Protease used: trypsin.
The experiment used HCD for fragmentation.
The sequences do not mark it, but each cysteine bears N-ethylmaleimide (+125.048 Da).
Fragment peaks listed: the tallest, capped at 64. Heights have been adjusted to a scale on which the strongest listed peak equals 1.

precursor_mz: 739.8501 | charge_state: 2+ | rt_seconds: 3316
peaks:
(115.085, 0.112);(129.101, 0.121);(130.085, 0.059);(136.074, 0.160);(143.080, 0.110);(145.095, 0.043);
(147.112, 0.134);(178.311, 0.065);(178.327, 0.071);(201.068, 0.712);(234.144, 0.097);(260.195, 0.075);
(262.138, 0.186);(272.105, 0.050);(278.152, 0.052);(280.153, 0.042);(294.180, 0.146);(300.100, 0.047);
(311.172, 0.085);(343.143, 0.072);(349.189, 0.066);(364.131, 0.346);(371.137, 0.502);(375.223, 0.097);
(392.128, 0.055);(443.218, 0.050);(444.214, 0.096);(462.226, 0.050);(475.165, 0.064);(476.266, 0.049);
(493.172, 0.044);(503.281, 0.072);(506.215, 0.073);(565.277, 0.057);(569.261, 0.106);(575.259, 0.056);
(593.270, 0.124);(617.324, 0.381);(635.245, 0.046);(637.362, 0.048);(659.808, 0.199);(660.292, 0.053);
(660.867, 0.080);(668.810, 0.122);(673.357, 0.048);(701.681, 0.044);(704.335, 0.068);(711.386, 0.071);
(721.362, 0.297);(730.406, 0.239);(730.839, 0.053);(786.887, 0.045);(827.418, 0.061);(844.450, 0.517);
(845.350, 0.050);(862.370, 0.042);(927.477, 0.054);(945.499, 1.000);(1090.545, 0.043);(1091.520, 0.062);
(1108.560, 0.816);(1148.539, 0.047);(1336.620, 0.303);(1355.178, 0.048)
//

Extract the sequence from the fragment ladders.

Precursor neutral mass is 1477.686 Da (m/z 739.8501, charge state 2+).

The y series goes from the C-terminus, and its starting value is water plus a proton (19.018):
y1 147.112: +128.094 = K
y2 262.138: +115.026 = D
y3 375.223: +113.085 = L/I
y4 503.281: +128.058 = Q
y5 617.324: +114.043 = N
y6 730.406: +113.082 = L/I
y7 844.450: +114.044 = N
y8 945.499: +101.049 = T
y9 1108.560: +163.061 = Y
y10 1336.620: +228.060 = C(+125.05)
From the final y ion to the full peptide (MH+): 142.07 = maybe A + A

The b-ion series, read from the N-terminus, with a start of 1.007 (one proton):
b2 143.080: +142.073 = maybe A + A
b3 371.137: +228.057 = C(+125.05)
b5 635.245: +264.108 = possibly T + Y
b7 862.370: +227.125 = possibly A + R, or L/I + N, or Q + V

Result: <gap 142.073>CYTNLNQLDK, incomplete where a mass is shown. I and L are not distinguished.

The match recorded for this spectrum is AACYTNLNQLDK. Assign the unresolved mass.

AA accounts for the 142.073 gap (calc. 142.074).
The peptide's calculated mass is 1477.687 Da.

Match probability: 99%
Peak identities: {"y8": 945.499, "y9": 1108.560, "y7": 844.450, "b3": 371.137, "y5": 617.324, "int CY-CO": 364.131, "y10": 1336.620, "y6": 730.406, "y10-H2O²⁺": 659.808, "y2": 262.138, "Y immonium": 136.074, "y1": 147.112, "y10²⁺": 668.810, "y1-H2O": 129.101, "a2": 115.085, "b2": 143.080, "y3": 375.223, "a3": 343.143, "y4": 503.281, "y11²⁺": 704.335, "int CYT-H2O": 475.165, "y9-NH3": 1091.520, "y7-NH3": 827.418, "y1-NH3": 130.085, "int CY": 392.128, "y8-H2O": 927.477, "y10-NH3²⁺": 660.292, "parent-H2O²⁺": 730.839, "int AC-CO": 272.105, "b7-NH3": 845.350, "int AC": 300.100, "b5": 635.245, "int CYT": 493.172, "y9-H2O": 1090.545, "b7": 862.370}